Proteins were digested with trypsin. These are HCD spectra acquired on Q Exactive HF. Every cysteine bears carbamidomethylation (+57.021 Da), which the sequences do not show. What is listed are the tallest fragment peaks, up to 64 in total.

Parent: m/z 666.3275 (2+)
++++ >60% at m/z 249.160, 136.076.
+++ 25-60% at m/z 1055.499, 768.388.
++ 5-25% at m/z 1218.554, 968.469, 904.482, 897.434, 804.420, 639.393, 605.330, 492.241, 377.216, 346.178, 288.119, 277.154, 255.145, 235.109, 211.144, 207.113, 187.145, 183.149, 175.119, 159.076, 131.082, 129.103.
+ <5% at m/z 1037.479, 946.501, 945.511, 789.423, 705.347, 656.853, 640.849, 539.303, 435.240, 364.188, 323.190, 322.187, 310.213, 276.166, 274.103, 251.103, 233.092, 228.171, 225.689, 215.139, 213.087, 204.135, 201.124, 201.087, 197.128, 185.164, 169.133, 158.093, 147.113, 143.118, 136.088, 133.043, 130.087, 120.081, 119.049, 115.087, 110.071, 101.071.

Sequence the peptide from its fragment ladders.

Precursor (2+) at m/z 666.3275: neutral mass 1330.640 Da.

y series read C-terminus first; origin at water plus a proton (19.018):
y1 175.119: +156.101 = R
y2 276.166: +101.047 = T
y3 377.216: +101.050 = T
y4 492.241: +115.025 = D
y5 605.330: +113.089 = L/I
y6 768.388: +163.058 = Y
y7 897.434: +129.046 = E
y8 968.469: +71.035 = A
y9 1055.499: +87.030 = S
y10 1218.554: +163.055 = Y
Gap from the last y ion to MH+: 113.09 = L/I

b ladder from the N-terminus, baseline proton = 1.007:
b2 277.154: +276.147 = a mass that would fit L/I + Y
b3 364.188: +87.034 = S

The matching peptide is LYSAEYLDTTR; 1330.640 Da is its calculated mass. Note that the steps do not separate L from I.

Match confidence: high
Ion assignments: 131.082 int(SA-28); 136.076 Y immonium; 158.093 y1-17; 159.076 int(SA); 175.119 y1; 201.087 int(AE); 233.092 int(YS-18); 249.160 a2; 251.103 int(YS); 276.166 y2; 277.154 b2; 288.119 int(SAE); 346.178 b3-18; 364.188 b3; 377.216 y3; 492.241 y4; 605.330 y5; 768.388 y6; 897.434 y7; 968.469 y8; 1037.479 y9-18; 1055.499 y9; 1218.554 y10